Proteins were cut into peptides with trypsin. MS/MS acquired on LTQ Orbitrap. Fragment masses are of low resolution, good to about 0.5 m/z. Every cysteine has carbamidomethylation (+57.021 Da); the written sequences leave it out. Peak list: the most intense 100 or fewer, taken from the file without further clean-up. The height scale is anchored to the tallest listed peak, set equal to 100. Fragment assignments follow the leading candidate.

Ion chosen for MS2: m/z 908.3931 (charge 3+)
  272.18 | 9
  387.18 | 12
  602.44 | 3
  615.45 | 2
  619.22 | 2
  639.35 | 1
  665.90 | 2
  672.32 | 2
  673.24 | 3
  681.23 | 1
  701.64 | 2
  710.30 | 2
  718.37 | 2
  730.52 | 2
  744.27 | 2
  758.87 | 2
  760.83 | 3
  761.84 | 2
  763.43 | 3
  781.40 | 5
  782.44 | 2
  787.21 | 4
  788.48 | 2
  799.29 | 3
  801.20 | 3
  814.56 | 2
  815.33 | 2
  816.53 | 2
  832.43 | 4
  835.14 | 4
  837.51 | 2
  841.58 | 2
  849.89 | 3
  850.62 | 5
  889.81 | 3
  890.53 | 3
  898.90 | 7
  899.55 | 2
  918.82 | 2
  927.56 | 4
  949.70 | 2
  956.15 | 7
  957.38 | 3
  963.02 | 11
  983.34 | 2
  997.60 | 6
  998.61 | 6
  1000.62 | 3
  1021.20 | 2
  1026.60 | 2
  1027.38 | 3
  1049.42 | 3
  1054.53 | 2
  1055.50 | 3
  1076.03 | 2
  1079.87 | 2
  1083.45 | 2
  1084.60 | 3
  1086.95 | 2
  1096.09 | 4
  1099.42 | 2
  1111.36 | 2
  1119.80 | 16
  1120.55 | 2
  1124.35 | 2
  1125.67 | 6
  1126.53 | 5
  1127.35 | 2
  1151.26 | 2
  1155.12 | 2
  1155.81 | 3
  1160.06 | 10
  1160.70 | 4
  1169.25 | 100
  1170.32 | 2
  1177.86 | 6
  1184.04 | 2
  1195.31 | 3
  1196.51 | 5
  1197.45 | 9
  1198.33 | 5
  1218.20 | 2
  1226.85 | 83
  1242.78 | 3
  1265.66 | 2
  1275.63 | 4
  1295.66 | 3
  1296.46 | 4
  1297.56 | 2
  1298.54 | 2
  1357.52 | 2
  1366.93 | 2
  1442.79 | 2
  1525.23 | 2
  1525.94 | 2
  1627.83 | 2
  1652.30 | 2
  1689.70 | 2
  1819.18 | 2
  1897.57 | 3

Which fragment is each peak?
272.18 → y2
387.18 → y3
898.90 → y16^2
963.02 → y17^2
998.61 → y18^2
1084.60 → y20^2
927.56 → b11
1295.66 → b15
997.60 → b21^2
1169.25 → b24^2
1226.85 → b25^2
849.89 → y16-98^2
949.70 → y18-98^2
710.30 → b9-18
781.40 → b10-18
1160.06 → b24-18^2
1177.86 → b25-98^2
1119.80 → b23^2 or y21^2
782.44 → b10-18+i

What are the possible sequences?
AAATVAAATAKPEAAADDS[Phospho]DDDEVDPR, high, 98%